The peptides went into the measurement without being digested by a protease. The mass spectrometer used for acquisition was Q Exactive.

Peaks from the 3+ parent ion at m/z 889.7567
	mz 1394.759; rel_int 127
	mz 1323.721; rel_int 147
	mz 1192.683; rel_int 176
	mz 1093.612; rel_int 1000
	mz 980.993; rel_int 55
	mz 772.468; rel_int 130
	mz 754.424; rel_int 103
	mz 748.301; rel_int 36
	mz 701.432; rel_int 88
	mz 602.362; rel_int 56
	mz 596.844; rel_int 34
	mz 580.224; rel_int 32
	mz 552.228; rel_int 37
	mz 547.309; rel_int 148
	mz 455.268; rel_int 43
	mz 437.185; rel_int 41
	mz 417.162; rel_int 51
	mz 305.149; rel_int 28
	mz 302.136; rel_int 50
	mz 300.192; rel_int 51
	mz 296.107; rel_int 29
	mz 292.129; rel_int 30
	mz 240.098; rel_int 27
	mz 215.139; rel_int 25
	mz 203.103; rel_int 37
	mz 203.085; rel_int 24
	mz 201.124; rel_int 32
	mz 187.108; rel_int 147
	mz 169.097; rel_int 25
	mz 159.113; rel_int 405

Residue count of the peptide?
Number of residues: 24.

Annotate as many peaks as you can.
y(6) (602.362) | y(7) +V (701.432) | y(8) +A (772.468) | y(9)++ +H (455.268) | y(11) +PS (1093.612) | y(11)++ (547.309) | y(12) +V (1192.683) | y(12)++ (596.844) | y(13) +M (1323.721) | y(14) +A (1394.759) | y(15)++ +L (754.424) | b(2) +SV (187.108) | b(3) +D (302.136) | b(4) +D (417.162) | b(5) +Y (580.224) | b(2)-H2O (169.097) | a(2) (159.113) | a(5) (552.228) | internal TV (201.124) | internal AM (203.085) | internal YQ (292.129) | internal C(cam)YL (437.185)

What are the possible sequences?
#1 SVDDYQEC(cam)YLAMVPSHAVVARTVG - almost certain, 99%

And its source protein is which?
Serotransferrin (TF, Q29443, Bos taurus), residues 257 to 280.

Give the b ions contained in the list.
b2, b3, b4 and b5.